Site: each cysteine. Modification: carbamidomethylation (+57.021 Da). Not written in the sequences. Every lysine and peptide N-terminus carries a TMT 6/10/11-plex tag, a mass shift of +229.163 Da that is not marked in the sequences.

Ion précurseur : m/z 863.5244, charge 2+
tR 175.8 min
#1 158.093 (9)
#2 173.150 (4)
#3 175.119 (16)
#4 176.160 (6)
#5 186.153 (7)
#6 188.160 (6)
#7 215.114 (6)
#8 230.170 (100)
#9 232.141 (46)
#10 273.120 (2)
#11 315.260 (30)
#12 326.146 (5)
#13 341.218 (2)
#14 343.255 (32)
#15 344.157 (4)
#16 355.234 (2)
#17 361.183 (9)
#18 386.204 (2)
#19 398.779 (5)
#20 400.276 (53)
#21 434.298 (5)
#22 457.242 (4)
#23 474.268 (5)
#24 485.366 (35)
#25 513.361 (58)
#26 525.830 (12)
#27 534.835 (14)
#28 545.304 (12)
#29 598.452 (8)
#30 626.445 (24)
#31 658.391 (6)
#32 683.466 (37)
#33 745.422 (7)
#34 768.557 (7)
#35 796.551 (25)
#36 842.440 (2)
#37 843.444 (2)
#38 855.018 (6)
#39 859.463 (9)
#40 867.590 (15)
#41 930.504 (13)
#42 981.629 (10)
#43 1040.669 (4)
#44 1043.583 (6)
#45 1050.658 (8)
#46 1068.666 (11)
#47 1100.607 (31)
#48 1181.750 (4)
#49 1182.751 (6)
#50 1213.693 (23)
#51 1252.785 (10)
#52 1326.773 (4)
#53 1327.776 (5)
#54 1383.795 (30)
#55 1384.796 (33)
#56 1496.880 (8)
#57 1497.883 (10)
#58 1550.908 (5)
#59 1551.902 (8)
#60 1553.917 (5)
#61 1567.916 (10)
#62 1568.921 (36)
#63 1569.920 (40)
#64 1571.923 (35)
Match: LGLLGLANSLAIEGR
Certainty: 0.99
Mods: only the fixed ones | Theoretical neutral mass: 1725.0352 Da | Matched intensity: 78% | From protein: Peroxisomal multifunctional enzyme type 2 (HSD17B4, P51659) | Organism: Homo sapiens
Annotated peaks:
  175.119 y1
  232.141 y2
  361.183 y3
  474.268 y4
  545.304 y5
  658.391 y6
  745.422 y7
  859.463 y8
  930.504 y9
  1043.583 y10
  1100.607 y11
  1213.693 y12
  1326.773 y13
  1383.795 y14
  343.255 b1
  400.276 b2
  513.361 b3
  626.445 b4
  683.466 b5
  796.551 b6
  867.590 b7
  981.629 b8
  1068.666 b9
  1181.750 b10
  1252.785 b11
  158.093 y1-NH3
  215.114 y2-NH3
  344.157 y3-NH3
  457.242 y4-NH3
  842.440 y8-NH3
  1050.658 b9-H2O
  315.260 a1
  485.366 a3
  598.452 a4
  768.557 a6
  1040.669 a9
  855.018 parent-NH3++
  273.120 ANS internal
  341.218 GLLG internal
  355.234 LGLA internal
  386.204 LANS internal
  230.170 intact tag
  1182.751 b10 13C
  1327.776 y13 13C
  1384.796 y14 13C

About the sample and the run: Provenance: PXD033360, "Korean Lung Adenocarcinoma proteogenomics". In terms of species, the sample is from Homo sapiens. Sample conditions: material: lung tissue; clinical group: never-smoker lung adenocarcinoma without EGFR or ALK alteration; extract: tryptic peptides, high-pH reversed-phase fraction, global proteome; fraction: 7. The sample was digested using trypsin. The peptide ions were fragmented by HCD; the mass spectrometer was Q Exactive.